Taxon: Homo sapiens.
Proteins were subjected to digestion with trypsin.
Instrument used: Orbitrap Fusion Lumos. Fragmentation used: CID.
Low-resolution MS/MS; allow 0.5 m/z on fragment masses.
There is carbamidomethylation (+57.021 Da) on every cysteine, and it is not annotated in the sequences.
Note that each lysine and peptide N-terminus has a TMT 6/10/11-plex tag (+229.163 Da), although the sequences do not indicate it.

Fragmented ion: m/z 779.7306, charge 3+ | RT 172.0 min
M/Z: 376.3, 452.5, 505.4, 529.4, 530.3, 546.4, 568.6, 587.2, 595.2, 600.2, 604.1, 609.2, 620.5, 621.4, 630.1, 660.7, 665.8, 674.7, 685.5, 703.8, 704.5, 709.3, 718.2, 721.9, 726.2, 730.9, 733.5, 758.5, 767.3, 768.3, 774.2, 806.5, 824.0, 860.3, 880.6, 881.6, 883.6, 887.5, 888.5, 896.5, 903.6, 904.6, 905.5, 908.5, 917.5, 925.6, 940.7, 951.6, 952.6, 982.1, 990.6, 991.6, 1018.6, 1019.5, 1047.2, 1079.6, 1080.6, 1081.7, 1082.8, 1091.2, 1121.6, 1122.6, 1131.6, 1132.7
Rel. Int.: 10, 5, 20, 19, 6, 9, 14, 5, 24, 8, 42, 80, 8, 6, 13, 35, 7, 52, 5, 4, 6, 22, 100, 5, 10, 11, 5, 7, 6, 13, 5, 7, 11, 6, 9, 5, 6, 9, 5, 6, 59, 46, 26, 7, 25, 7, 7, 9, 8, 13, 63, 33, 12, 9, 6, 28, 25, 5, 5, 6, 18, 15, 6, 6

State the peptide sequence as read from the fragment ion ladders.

The neutral mass of the precursor (m/z 779.7306, 3+) is 2336.170 Da.

Take water plus a proton (19.018) as the start and read the y series from the C-terminus:
y1 376.3: +357.3 = K(+229.16)
y2 505.4: +129.1 = E
y3 620.5: +115.1 = D
y4 806.5: +186.0 = W
y5 903.6: +97.1 = P
y6 990.6: +87.0 = S
y7 1121.6: +131.0 = M
Gap between the last y ion and the whole peptide (MH+): 1215.6 = a gap, not read here

b series, read from the N-terminus, starting from a proton (1.007):
b? 529.4: +528.4 = a gap that may be L/I + W, after taking off the terminal +229.16 (this step gives no order)
b? 733.5: +204.1 = a gap that may be F + G, or G + M(+15.99) (this step gives no order)
b? 880.6: +147.1 = F
b? 951.6: +71.0 = A
b? 1079.6: +128.0 = Q

From b 1079.6, y 1121.6 and the neutral mass: 137.0 = H

So far the sequence reads [528.4][204.1]FAQHMSPWDEK, with masses in place of the unread parts.

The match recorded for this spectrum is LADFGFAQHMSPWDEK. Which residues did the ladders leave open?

528.4: (tmt)-LAD, 528.311 by calculation
204.1: FG, 204.090 by calculation
Peptide mass: 2336.167 Da (calculated).

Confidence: 99%
Matched peaks:
- 376.3: y(1)
- 505.4: y(2)
- 529.4: b(3)
- 530.3: b(3) isotope
- 609.2: b(9)^2+
- 620.5: y(3)
- 630.1: y(8)^2+
- 674.7: b(10)^2+
- 718.2: b(11)^2+
- 733.5: b(5)
- 806.5: y(4)
- 880.6: b(6)
- 881.6: b(6) isotope
- 903.6: y(5)
- 951.6: b(7)
- 990.6: y(6)
- 991.6: y(6) isotope
- 1079.6: b(8)
- 1121.6: y(7)
- 1122.6: y(7) isotope